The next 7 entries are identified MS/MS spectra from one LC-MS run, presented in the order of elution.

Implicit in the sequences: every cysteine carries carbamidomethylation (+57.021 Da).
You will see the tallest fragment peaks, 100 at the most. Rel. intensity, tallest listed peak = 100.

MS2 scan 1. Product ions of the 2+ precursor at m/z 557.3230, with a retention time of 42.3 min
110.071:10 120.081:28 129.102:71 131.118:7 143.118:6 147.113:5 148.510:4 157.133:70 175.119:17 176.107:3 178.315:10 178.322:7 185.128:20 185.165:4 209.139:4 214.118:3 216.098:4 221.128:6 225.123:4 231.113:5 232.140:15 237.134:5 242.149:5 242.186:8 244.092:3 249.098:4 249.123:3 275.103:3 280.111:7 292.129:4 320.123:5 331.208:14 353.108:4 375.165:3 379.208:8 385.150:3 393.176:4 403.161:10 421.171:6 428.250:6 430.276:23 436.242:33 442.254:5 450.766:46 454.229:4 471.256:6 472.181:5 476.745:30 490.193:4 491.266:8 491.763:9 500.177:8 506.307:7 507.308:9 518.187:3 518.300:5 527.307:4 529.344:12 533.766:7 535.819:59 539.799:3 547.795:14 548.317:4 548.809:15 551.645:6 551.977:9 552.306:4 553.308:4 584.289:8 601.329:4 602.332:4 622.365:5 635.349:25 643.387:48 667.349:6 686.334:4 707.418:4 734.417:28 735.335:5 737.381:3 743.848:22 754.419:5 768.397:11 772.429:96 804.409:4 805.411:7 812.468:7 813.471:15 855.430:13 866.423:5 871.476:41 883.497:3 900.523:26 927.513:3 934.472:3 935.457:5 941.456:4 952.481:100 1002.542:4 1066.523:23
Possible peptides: {"IQHVEAFLR via the M+1 peak": "90%"}
Calculated monoisotopic mass: 1111.6138 Da
Share of listed intensity explained: 18%
Stretches of unproven order: I1-Q2, A6-L8
Annotated peaks:
m/z 110.071: immonium H
m/z 120.081: immonium F
m/z 175.119: y(1)+
m/z 225.123: b(2)-NH3+
m/z 242.149: b(2)+
m/z 379.208: b(3)+
m/z 436.242: y(7)++
m/z 491.266: y(8)-H2O++
m/z 491.763: y(8)-NH3++
m/z 506.307: y(4)+
m/z 507.308: y(4)+ isotope
m/z 635.349: y(5)+
m/z 734.417: y(6)+
m/z 871.476: y(7)+

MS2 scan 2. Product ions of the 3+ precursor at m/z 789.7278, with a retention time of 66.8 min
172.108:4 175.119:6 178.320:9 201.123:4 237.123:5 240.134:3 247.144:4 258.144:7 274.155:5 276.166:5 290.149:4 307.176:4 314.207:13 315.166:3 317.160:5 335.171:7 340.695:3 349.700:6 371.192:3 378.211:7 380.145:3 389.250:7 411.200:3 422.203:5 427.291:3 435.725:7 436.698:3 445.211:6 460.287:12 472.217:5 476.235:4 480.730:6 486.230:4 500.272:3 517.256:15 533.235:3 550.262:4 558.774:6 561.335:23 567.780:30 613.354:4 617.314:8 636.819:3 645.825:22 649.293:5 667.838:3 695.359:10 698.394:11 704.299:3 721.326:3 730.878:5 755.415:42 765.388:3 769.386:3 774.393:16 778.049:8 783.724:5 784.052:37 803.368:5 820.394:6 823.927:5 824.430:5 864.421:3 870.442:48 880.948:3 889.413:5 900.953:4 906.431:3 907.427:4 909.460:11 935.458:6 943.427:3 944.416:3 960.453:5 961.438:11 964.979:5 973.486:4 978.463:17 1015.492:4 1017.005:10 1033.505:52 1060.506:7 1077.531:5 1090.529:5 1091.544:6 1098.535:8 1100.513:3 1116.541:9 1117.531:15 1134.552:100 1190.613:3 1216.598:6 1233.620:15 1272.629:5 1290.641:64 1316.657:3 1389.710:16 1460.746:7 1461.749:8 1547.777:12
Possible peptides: {"(+43.01)-KYSQGNVSAVGVTYDGHTALTR": "90%"}
Calculated monoisotopic mass: 2366.1615 Da
Mass error: +0.0 ppm
Share of listed intensity explained: 87%
Stretches of unproven order: none
Annotated peaks:
m/z 172.108: b(1)+
m/z 175.119: y(1)+
m/z 201.123: int VT
m/z 240.134: int VSA-H2O
m/z 258.144: int VSA
m/z 276.166: y(2)+
m/z 307.176: a(2)+
m/z 315.166: int SAVG
m/z 317.160: b(2)-H2O+
m/z 335.171: b(2)+
m/z 340.695: y(6)-H2O++
m/z 349.700: y(6)++
m/z 378.211: y(7)++
m/z 380.145: int TYD
m/z 389.250: y(3)+
m/z 422.203: b(3)+
m/z 435.725: y(8)++
m/z 445.211: b(8)-H2O++
m/z 460.287: y(4)+
m/z 480.730: b(9)-H2O++
m/z 517.256: y(9)++
m/z 533.235: b(4)-NH3+
m/z 550.262: b(4)+
m/z 558.774: b(11)-H2O++
m/z 561.335: y(5)+
m/z 567.780: b(11)++
m/z 617.314: b(12)++
m/z 636.819: y(12)-H2O++
m/z 645.825: y(12)++
m/z 667.838: b(13)++
m/z 695.359: y(13)++
m/z 698.394: y(6)+
m/z 704.299: b(6)-NH3+
m/z 721.326: b(6)+
m/z 730.878: y(14)++
m/z 755.415: y(7)+
m/z 765.388: y(15)-H2O++
m/z 774.393: y(15)++
m/z 783.724: precursor-H2O+++
m/z 784.052: precursor-NH3+++
m/z 803.368: b(7)-NH3+
m/z 820.394: b(7)+
m/z 823.927: y(16)++
m/z 824.430: y(16)++ isotope
m/z 870.442: y(8)+
m/z 880.948: y(17)++
m/z 889.413: b(8)-H2O+
m/z 900.953: y(18)-NH3++
m/z 907.427: b(8)+
m/z 909.460: y(18)++
m/z 960.453: b(9)-H2O+
m/z 961.438: b(9)-NH3+
m/z 964.979: y(19)-NH3++
m/z 973.486: y(19)++
m/z 978.463: b(9)+
m/z 1015.492: y(9)-H2O+
m/z 1017.005: y(20)++
m/z 1033.505: y(9)+
m/z 1060.506: b(10)-NH3+
m/z 1077.531: b(10)+
m/z 1098.535: y(21)++
m/z 1116.541: b(11)-H2O+
m/z 1117.531: b(11)-NH3+
m/z 1134.552: b(11)+
m/z 1216.598: b(12)-NH3+
m/z 1233.620: b(12)+
m/z 1272.629: y(12)-H2O+
m/z 1290.641: y(12)+
m/z 1316.657: b(13)-H2O+
m/z 1389.710: y(13)+
m/z 1460.746: y(14)+
m/z 1461.749: y(14)+ isotope
m/z 1547.777: y(15)+

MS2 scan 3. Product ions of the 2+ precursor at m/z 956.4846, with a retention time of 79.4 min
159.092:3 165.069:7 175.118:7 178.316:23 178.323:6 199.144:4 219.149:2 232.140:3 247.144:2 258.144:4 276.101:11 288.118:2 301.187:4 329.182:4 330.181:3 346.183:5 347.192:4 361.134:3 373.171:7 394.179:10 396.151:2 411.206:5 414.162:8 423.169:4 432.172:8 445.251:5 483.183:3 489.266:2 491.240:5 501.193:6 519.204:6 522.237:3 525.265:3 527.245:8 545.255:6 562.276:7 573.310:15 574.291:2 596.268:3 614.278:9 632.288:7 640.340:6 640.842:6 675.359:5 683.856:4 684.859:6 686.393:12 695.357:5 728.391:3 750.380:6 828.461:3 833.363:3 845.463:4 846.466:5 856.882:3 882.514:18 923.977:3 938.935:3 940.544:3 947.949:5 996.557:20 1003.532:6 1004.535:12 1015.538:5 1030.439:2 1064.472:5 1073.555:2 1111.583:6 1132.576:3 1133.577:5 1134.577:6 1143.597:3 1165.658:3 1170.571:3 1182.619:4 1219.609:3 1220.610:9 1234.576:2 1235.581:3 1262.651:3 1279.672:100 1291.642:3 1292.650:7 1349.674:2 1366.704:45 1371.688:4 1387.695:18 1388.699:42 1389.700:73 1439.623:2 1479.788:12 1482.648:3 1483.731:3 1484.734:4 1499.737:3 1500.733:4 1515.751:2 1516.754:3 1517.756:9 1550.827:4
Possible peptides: {"GSDTALSPADNPVIQVNGR via the M+1 peak": "99%"}
Calculated monoisotopic mass: 1909.9494 Da
Share of listed intensity explained: 42%
Stretches of unproven order: G1-T4, P12-V13
Annotated peaks:
m/z 175.118: y(1)+
m/z 232.140: y(2)+
m/z 288.118: int DTA
m/z 346.183: y(3)+
m/z 361.134: b(4)+
m/z 414.162: b(5)-H2O+
m/z 432.172: b(5)+
m/z 445.251: y(4)+
m/z 527.245: b(6)-H2O+
m/z 545.255: b(6)+
m/z 573.310: y(5)+
m/z 614.278: b(7)-H2O+
m/z 632.288: b(7)+
m/z 640.340: y(12)++
m/z 640.842: y(12)++ isotope
m/z 683.856: y(13)++
m/z 686.393: y(6)+
m/z 882.514: y(8)+
m/z 996.557: y(9)+
m/z 1111.583: y(10)+
m/z 1182.619: y(11)+
m/z 1262.651: y(12)-NH3+
m/z 1279.672: y(12)+
m/z 1349.674: y(13)-NH3+
m/z 1366.704: y(13)+
m/z 1479.788: y(14)+
m/z 1550.827: y(15)+

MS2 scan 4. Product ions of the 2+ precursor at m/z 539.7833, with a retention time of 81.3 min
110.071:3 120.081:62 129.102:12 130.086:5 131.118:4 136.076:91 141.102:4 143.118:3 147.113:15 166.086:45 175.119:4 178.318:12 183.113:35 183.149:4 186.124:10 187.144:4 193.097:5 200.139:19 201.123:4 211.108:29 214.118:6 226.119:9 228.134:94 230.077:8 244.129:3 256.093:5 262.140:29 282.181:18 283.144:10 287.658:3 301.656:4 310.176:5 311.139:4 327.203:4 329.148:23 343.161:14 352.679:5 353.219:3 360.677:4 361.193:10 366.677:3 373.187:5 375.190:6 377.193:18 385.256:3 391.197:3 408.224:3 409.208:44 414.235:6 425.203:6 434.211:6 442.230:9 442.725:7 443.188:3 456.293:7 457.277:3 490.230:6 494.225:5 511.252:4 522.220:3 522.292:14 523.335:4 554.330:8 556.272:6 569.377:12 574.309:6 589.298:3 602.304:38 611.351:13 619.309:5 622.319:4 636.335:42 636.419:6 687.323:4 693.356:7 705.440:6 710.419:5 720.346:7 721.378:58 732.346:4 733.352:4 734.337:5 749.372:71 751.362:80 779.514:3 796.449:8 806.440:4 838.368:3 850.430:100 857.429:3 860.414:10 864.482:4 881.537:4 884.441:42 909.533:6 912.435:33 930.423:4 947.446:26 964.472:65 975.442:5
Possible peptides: {"LNVDNLFDK via the M+1 peak": "99%"}
Calculated monoisotopic mass: 1076.5502 Da
Share of listed intensity explained: 50%
Stretches of unproven order: none
Annotated peaks:
m/z 120.081: immonium F
m/z 129.102: y(1)-H2O+
m/z 130.086: y(1)-NH3+
m/z 147.113: y(1)+
m/z 186.124: int NV-CO
m/z 200.139: a(2)+
m/z 211.108: b(2)-NH3+
m/z 214.118: int NV
m/z 228.134: b(2)+
m/z 230.077: int DN
m/z 244.129: y(2)-H2O+
m/z 262.140: y(2)+
m/z 310.176: b(3)-NH3+
m/z 327.203: b(3)+
m/z 329.148: int NVD
m/z 343.161: int DNL
m/z 391.197: y(3)-H2O+
m/z 409.208: y(3)+
m/z 414.235: a(4)+
m/z 425.203: b(4)-NH3+
m/z 442.230: b(4)+
m/z 443.188: int NVDN
m/z 490.230: int DNLF
m/z 522.292: y(4)+
m/z 556.272: b(5)+
m/z 619.309: y(5)-NH3+
m/z 636.335: y(5)+
m/z 733.352: y(6)-H2O+
m/z 734.337: y(6)-NH3+
m/z 751.362: y(6)+
m/z 850.430: y(7)+
m/z 947.446: y(8)-NH3+
m/z 964.472: y(8)+

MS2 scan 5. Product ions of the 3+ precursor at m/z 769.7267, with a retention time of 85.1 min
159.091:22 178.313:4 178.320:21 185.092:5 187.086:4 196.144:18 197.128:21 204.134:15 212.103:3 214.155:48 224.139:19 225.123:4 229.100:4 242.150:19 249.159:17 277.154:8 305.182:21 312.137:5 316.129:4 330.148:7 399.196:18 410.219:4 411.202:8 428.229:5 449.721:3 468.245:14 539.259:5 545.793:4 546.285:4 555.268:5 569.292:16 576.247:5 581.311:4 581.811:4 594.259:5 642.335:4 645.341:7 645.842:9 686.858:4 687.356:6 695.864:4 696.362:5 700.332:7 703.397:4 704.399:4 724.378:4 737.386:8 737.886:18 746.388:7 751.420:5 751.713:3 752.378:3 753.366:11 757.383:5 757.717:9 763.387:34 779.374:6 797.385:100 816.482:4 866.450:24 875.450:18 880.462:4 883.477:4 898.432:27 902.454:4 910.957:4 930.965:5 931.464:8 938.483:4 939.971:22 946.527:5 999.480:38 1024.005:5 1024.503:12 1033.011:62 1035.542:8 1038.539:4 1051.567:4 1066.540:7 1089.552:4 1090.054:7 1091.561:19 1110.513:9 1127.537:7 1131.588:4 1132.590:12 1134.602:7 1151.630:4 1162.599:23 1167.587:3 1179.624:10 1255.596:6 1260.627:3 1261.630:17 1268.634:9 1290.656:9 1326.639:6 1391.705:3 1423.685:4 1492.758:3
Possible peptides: {"QLWEGRLPAGAQTTPMTYTGK via the M+1 peak": "99%"}
Calculated monoisotopic mass: 2305.1525 Da
Share of listed intensity explained: 75%
Stretches of unproven order: G5-L7, G10-A11, G20-K21
Annotated peaks:
m/z 159.091: immonium W
m/z 204.134: y(2)+
m/z 214.155: a(2)+
m/z 224.139: b(2)-H2O+
m/z 225.123: b(2)-NH3+
m/z 229.100: int PM
m/z 242.150: b(2)+
m/z 305.182: y(3)+
m/z 312.137: int TPM-H2O
m/z 316.129: int WE
m/z 330.148: int TPM
m/z 399.196: y(7)++
m/z 410.219: b(3)-H2O+
m/z 411.202: b(3)-NH3+
m/z 428.229: b(3)+
m/z 449.721: y(8)++
m/z 468.245: y(4)+
m/z 539.259: b(4)-H2O+
m/z 545.793: b(10)-H2O++
m/z 546.285: b(10)-NH3++
m/z 555.268: y(10)-H2O++
m/z 569.292: y(5)+
m/z 581.311: b(11)-H2O++
m/z 581.811: b(11)-H2O++ isotope
m/z 594.259: int PMTYT
m/z 645.341: b(12)-H2O++
m/z 645.842: b(12)-H2O++ isotope
m/z 695.864: b(13)-H2O++
m/z 696.362: b(13)-NH3++
m/z 700.332: y(6)+
m/z 746.388: b(14)-H2O++
m/z 752.378: b(6)-H2O+
m/z 753.366: b(6)-NH3+
m/z 763.387: precursor-H2O+++
m/z 779.374: y(7)-H2O+
m/z 797.385: y(7)+
m/z 866.450: b(7)-NH3+
m/z 875.450: y(17)++
m/z 883.477: b(7)+
m/z 898.432: y(8)+
m/z 910.957: b(17)-H2O++
m/z 930.965: y(18)-H2O++
m/z 931.464: y(18)-NH3++
m/z 939.971: y(18)++
m/z 999.480: y(9)+
m/z 1024.005: y(19)-H2O++
m/z 1024.503: y(19)-NH3++
m/z 1033.011: y(19)++
m/z 1051.567: b(9)+
m/z 1089.552: y(20)++
m/z 1090.054: y(20)++ isotope
m/z 1091.561: b(10)-NH3+
m/z 1110.513: y(10)-NH3+
m/z 1127.537: y(10)+
m/z 1151.630: a(11)+
m/z 1162.599: b(11)-NH3+
m/z 1179.624: b(11)+
m/z 1255.596: y(12)+
m/z 1290.656: b(12)-NH3+
m/z 1326.639: y(13)+
m/z 1391.705: b(13)-NH3+
m/z 1423.685: y(14)+
m/z 1492.758: b(14)-NH3+

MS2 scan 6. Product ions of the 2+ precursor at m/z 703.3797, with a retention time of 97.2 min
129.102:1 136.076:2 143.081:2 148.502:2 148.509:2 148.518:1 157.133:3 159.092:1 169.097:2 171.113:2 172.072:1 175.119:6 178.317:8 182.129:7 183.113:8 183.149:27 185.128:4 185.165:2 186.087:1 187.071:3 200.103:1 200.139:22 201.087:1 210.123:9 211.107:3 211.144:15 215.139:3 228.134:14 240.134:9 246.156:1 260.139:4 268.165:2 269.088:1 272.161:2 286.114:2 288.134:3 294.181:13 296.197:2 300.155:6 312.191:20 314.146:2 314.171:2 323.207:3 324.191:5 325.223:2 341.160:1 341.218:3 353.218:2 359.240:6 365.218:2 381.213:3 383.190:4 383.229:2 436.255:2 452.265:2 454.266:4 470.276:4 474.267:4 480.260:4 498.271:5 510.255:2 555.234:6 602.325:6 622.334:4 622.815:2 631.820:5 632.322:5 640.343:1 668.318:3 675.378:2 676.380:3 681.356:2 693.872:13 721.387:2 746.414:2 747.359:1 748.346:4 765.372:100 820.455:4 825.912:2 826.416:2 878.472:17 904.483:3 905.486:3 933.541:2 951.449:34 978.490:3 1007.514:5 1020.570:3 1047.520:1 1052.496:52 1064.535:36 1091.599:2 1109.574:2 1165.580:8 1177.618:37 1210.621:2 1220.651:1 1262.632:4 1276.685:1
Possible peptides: {"QVIGEIYQDLAR via the M+1 peak": "99%"}
Calculated monoisotopic mass: 1403.7409 Da
Share of listed intensity explained: 30%
Stretches of unproven order: I6-Y7
Annotated peaks:
m/z 136.076: immonium Y
m/z 175.119: y(1)+
m/z 200.139: a(2)+
m/z 210.123: b(2)-H2O+
m/z 211.107: b(2)-NH3+
m/z 228.134: b(2)+
m/z 246.156: y(2)+
m/z 300.155: int IGE
m/z 323.207: b(3)-H2O+
m/z 324.191: b(3)-NH3+
m/z 341.218: b(3)+
m/z 359.240: y(3)+
m/z 381.213: b(4)-NH3+
m/z 474.267: y(4)+
m/z 510.255: b(5)-NH3+
m/z 602.325: y(5)+
m/z 693.872: precursor-H2O++
m/z 878.472: y(7)+
m/z 1007.514: y(8)+
m/z 1064.535: y(9)+
m/z 1177.618: y(10)+
m/z 1276.685: y(11)+

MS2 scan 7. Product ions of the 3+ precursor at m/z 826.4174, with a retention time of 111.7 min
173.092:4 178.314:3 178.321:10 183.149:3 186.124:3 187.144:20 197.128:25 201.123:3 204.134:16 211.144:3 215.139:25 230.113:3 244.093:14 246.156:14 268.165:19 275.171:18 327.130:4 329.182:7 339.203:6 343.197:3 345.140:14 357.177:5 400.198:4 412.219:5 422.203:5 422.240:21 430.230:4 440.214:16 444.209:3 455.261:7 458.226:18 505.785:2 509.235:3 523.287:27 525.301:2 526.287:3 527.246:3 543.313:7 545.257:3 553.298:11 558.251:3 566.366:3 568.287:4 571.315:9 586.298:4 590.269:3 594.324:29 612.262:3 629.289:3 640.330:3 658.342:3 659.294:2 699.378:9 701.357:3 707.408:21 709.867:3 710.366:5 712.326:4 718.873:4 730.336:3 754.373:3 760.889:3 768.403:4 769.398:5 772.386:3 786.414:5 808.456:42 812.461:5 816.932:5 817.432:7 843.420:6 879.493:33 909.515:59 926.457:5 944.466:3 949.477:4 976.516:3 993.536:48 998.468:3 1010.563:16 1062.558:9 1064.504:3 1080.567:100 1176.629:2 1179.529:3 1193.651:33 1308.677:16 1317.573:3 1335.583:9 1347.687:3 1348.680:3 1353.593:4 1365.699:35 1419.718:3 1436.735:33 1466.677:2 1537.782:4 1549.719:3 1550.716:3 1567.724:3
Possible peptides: {"VYHSVSLYDDSSLTPLQIPDAR via the M+1 peak": "99%"}
Calculated monoisotopic mass: 2475.2282 Da
Share of listed intensity explained: 26%
Stretches of unproven order: V1-H3, S4-V5, S6-L7, I18-D20, A21-R22
Annotated peaks:
m/z 246.156: y(2)+
m/z 339.203: int PLQ
m/z 400.198: b(3)+
m/z 455.261: y(8)++
m/z 505.785: y(9)++
m/z 568.287: b(5)-H2O+
m/z 571.315: y(5)+
m/z 586.298: b(5)+
m/z 590.269: b(10)++
m/z 699.378: y(6)+
m/z 768.403: b(7)-H2O+
m/z 786.414: b(7)+
m/z 812.461: y(7)+
m/z 909.515: y(8)+
m/z 944.466: b(17)-H2O++
m/z 949.477: b(8)+
m/z 993.536: y(9)-NH3+
m/z 1010.563: y(9)+
m/z 1064.504: b(9)+
m/z 1179.529: b(10)+
m/z 1193.651: y(11)-NH3+
m/z 1335.583: b(12)-H2O+
m/z 1353.593: b(12)+
m/z 1466.677: b(13)+
m/z 1549.719: b(14)-H2O+
m/z 1550.716: b(14)-H2O+ isotope
m/z 1567.724: b(14)+

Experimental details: The study asks whether a non-polymerizing form of uromodulin that keeps the external hydrophobic patch (THP+EHP) exists in urine and serum. Uromodulin was immunoprecipitated from human urine (after removing polymerizing THP) or from serum and digested with trypsin or chymotrypsin to map its C terminus by LC-MS/MS with different fragmentation modes. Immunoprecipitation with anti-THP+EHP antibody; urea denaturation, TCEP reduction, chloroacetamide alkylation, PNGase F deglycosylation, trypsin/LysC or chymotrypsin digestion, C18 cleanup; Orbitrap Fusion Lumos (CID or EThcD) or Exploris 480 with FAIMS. Recorded for this sample: organism: Homo sapiens; method: Orbitrap Fusion Lumos, trypsin digest, EThcD. Proteins were cut into peptides with trypsin. Fragmentation | HCD.